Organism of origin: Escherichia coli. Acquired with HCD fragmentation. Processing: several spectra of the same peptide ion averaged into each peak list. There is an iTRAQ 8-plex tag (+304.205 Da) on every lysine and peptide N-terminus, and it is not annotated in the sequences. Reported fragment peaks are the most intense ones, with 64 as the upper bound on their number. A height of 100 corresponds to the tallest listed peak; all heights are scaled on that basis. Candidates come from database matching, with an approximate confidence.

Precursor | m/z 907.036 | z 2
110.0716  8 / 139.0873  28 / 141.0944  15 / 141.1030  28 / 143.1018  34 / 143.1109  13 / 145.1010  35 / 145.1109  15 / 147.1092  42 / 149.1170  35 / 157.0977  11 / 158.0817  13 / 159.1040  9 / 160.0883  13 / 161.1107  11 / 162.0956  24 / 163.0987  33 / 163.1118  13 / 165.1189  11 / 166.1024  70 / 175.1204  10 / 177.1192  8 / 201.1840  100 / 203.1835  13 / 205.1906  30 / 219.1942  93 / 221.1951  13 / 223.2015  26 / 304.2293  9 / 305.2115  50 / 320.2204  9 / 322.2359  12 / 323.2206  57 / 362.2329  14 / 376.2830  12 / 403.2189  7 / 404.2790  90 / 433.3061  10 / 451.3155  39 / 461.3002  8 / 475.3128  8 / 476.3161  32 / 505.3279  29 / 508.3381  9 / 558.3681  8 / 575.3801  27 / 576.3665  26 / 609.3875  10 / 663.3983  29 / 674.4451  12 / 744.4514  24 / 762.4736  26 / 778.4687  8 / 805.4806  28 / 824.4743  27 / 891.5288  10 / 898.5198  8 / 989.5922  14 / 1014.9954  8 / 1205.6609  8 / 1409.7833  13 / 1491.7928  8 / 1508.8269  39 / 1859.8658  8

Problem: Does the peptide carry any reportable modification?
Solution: Nope.

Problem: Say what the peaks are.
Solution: whole tag 305.21; a(1) 376.28; b(1) 404.28; y(1)-18 433.31; y(1) 451.32; b(2) 505.33; y(2) 508.34; b(3) 576.37; y(3) 609.39; b(4) 663.40; b(5)-18 744.45; b(5) 762.47; y(5) 824.47; parent-17^2 898.52; b(7) 989.59; y(11) 1409.78

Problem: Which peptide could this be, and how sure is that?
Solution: VTASVQVTNTGK
Confidence in the match: very strong
Also possible: none

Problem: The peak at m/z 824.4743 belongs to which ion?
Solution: m/z 824.4743 is identified as y(5), representing the last 5 residues (TNTGK), charge 1+.

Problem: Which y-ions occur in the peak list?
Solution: y1, y2, y3, y5 and y11.

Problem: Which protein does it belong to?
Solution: Periplasmic beta-glucosidase (bglX, P33363), residues 669 to 680.

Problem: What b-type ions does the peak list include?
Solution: b1, b2, b3, b4, b5 and b7.